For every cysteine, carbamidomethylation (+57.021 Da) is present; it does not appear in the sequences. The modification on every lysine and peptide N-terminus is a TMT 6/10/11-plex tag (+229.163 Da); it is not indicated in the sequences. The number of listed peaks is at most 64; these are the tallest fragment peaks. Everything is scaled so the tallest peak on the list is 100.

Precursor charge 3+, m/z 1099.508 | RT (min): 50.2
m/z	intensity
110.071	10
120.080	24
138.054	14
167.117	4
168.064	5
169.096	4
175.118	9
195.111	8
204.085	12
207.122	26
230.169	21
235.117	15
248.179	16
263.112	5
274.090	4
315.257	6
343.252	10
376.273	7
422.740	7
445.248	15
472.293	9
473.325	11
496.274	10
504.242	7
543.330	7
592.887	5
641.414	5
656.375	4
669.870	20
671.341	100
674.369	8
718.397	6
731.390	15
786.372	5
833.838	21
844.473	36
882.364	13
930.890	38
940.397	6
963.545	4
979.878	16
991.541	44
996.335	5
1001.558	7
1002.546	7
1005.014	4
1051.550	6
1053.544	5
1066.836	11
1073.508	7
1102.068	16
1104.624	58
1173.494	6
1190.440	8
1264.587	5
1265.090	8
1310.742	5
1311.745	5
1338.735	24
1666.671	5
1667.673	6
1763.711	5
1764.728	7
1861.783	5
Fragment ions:
175.118 y1+ +R
445.248 y5+
671.341 y7+ +PE
786.372 y8+ +D
1173.494 y11+ +EEE
979.878 y18++
343.252 b1+ +I
472.293 b2+ +E
543.330 b3+ +A
674.369 b4+ +M
731.390 b5+ +G
844.473 b6+ +L
991.541 b7+ +F
1104.624 b8+ +L
1338.735 b10+ +PH
669.870 b10++
718.397 b11++ +P
1666.671 y16-H3PO4+
833.838 y16-H3PO4++
1763.711 y17-H3PO4+
882.364 y17-H3PO4++
930.890 y18-H3PO4++
1264.587 b21-H3PO4++
315.257 a1+
963.545 a7+
1310.742 a10+
1066.836 parent-H3PO4+++
167.117 int(PP-CO)
195.111 int(PP)
207.122 int(PH-CO)
235.117 int(PH)
504.242 int(PPPPD)
110.071 imm. H
120.080 imm. F
230.169 whole tag
1265.090 b21-H3PO4++ 13C
1311.745 a10+ 13C
1667.673 y16-H3PO4+ 13C
1764.728 y17-H3PO4+ 13C
Best hit: IEAMGLFLPHPPPPDS(ph)DEEEDPEGAAAR 99%
Mods: phosphorylation on S16
Molecular formula: C138[13C]4H216N34[15N]O51PS
Calculated monoisotopic mass: 3295.4947 Da
Bonds covered: 15 of 27
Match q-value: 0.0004
Protein: Male-enhanced antigen 1 (mea1, A0AB13AA03)
Organism: Danio rerio
Order not shown by the fragments: P9-H10, P12-D17, P22-E23, G24-A27

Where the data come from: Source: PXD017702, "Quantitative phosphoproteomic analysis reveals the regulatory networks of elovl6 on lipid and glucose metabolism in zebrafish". Taxon: Danio rerio. The sample: material: liver; extract: IMAC phosphopeptide enrichment; tmt mix: wild type and elovl6 knockout livers. Enzyme: trypsin. Mass spectrometer: Q Exactive Plus. Fragmentation method: HCD.